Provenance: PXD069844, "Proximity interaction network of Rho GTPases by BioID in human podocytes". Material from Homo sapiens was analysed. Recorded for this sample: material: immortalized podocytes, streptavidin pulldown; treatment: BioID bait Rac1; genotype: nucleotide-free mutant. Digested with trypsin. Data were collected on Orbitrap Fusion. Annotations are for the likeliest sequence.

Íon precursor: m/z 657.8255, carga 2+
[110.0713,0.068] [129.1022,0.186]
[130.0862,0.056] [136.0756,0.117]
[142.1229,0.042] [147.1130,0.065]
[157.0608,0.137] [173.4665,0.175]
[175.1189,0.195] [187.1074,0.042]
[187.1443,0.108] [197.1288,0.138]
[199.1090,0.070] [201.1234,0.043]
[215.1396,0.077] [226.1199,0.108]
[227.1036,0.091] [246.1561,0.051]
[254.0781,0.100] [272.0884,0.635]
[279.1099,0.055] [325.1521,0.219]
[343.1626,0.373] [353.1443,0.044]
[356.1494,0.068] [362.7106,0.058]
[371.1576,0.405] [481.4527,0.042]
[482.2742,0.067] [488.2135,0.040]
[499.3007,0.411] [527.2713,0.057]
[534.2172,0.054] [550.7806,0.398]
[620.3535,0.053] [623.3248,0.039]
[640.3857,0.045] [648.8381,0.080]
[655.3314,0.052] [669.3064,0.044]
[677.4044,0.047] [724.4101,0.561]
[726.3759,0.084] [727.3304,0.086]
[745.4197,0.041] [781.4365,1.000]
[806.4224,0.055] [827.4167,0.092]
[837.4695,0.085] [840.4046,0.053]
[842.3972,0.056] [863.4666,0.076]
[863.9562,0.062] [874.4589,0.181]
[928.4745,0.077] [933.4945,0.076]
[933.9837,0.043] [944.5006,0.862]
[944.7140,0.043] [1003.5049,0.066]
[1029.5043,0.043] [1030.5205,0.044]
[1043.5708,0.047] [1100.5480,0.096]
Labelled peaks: 175.1189 -> y(1)+ +R | 499.3007 -> y(4)+ +PQV | 724.4101 -> y(6)+ +PQ | 362.7106 -> y(6)++ | 781.4365 -> y(7)+ +G | 944.5006 -> y(8)+ +Y | 1043.5708 -> y(9)+ +V | 157.0608 -> b(1)+ +(fo)-Q | 272.0884 -> b(2)+ +D | 371.1576 -> b(3)+ +V | 534.2172 -> b(4)+ +Y | 482.2742 -> y(4)-NH3+ | 254.0781 -> b(2)-H2O+ | 353.1443 -> b(3)-H2O+ | 343.1626 -> a(3)+ | 226.1199 -> int. PQ | 136.0756 -> imm. Y
Plausible peptides:
* (fo)-QDVYGPQPQVR | 0.90
Mods: formylation on the N-terminus | Precursor error: +0.0 ppm | Cleavages seen: 7 of 10 | Source protein: Catenin delta-1 (CTNND1, O60716) | Location: 254-264 | Protein's organism: Homo sapiens | Neutral mass: 1313.636 Da | Order not fixed by the main ion series: P6-Q7, P8-V10